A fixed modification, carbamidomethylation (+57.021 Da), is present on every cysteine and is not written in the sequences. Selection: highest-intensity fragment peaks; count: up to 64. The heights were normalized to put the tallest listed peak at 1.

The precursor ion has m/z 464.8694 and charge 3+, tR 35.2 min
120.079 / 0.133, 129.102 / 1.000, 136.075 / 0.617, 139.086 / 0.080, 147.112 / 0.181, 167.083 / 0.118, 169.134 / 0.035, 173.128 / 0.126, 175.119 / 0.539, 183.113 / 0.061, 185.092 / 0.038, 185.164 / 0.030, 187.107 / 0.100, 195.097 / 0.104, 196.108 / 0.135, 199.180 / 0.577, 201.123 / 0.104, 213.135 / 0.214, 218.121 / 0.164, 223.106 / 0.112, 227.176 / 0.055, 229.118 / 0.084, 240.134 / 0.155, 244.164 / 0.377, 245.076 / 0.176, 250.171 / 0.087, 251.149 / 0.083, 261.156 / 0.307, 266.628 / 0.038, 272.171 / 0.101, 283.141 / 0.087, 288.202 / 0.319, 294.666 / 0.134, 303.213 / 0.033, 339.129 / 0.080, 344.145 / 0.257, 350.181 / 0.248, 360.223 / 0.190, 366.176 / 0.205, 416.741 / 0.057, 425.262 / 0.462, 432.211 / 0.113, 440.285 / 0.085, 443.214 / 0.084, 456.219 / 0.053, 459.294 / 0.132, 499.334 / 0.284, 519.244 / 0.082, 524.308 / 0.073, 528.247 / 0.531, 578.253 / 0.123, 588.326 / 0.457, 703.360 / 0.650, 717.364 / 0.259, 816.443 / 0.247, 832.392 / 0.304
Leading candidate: [Gln->pyro-Glu]-QKGS[Phospho]PDEYHLR (prob. 99%)
Calculated mass: 1391.5871 Da
Observed mass: 1391.586 Da
Annotated peaks:
ion	m/z
Imm-Y	136.08
y1	175.12
y3²⁺	213.14
b2-NH3	223.11
b2	240.13
internal-DE	245.08
internal-HL	251.15
y2	288.20
y4²⁺	294.67
y5-H2O²⁺	350.18
b4-H3PO4	366.18
y3	425.26
prec-H3PO4³⁺	432.21
y7-H2O²⁺	456.22
y9-H3PO4²⁺	528.25
b6-H3PO4	578.25
y4	588.33
y5	717.36
y6	832.39

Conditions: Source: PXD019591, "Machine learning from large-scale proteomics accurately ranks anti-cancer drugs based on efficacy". Taxonomy: Homo sapiens. The sample: material: cancer cell line. The digest was prepared with trypsin. Spectra were acquired on Q Exactive Plus.